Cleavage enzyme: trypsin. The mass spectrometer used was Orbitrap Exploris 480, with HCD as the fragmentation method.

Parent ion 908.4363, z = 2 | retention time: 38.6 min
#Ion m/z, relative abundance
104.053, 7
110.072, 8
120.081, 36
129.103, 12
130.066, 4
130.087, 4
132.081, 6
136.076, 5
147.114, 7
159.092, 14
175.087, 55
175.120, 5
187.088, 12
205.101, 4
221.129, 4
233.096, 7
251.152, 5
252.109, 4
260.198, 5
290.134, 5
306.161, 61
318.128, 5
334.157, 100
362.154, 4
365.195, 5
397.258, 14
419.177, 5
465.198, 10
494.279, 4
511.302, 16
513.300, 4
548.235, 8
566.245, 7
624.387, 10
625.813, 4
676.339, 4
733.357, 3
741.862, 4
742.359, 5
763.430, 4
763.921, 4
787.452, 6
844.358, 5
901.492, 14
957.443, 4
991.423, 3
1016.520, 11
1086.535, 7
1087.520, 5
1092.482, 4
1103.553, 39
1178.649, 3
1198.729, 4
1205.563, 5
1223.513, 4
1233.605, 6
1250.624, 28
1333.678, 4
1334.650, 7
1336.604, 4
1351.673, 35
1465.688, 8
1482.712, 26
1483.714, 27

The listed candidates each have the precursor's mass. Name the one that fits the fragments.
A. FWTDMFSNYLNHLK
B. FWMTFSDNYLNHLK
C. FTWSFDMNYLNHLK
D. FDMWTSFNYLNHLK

B. The b and y ions that match come to 10 for A, 18 for B, 7 for C and 7 for D.

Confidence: 99%
Ion assignments: 104.053 imm M, 110.072 imm H, 120.081 imm F, 129.103 y(1)-H2O, 130.087 y(1)-NH3, 136.076 imm Y, 147.114 y(1), 159.092 imm W, 205.101 internal MT-CO, 233.096 internal MT, 251.152 internal HL, 252.109 internal NH, 260.198 y(2), 290.134 internal WM-CO, 306.161 a(2), 318.128 internal WM, 334.157 b(2), 365.195 internal LNH, 397.258 y(3), 419.177 internal WMT, 465.198 b(3), 494.279 y(4)-NH3, 511.302 y(4), 548.235 b(4)-H2O, 566.245 b(4), 624.387 y(5), 625.813 y(10)++, 676.339 y(11)++, 741.862 y(12)++, 742.359 y(12)++ 13C, 787.452 y(6), 901.492 y(7), 1016.520 y(8), 1086.535 y(9)-NH3, 1103.553 y(9), 1233.605 y(10)-NH3, 1250.624 y(10), 1334.650 y(11)-NH3, 1351.673 y(11), 1465.688 y(12)-NH3, 1482.712 y(12), 1483.714 y(12) 13C